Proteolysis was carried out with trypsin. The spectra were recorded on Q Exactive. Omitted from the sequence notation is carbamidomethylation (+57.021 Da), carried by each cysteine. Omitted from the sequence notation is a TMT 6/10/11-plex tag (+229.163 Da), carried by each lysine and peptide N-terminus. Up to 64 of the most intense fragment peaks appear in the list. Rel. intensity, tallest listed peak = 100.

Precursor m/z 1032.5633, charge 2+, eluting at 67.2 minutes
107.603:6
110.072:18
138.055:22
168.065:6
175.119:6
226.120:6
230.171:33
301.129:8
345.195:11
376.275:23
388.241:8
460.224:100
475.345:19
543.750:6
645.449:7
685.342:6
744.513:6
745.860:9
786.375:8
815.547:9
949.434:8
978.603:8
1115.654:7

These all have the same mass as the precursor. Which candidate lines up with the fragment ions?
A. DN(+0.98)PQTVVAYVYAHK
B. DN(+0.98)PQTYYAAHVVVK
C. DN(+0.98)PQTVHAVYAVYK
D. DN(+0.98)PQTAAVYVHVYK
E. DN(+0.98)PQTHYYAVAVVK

The peptide is DN(+0.98)PQTHYYAVAVVK (E).

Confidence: secure
Fragment matches:
  460.224 b2
  230.171 cleaved tag
  376.275 y1
  475.345 y2
  110.072 H immonium
  345.195 b1
  815.547 y6
  745.860 b11 2+
  301.129 int(HY)
  786.375 b5
  978.603 y7
  645.449 y4
  685.342 b4
  744.513 y5
  226.120 int(PQ)
  543.750 b7 2+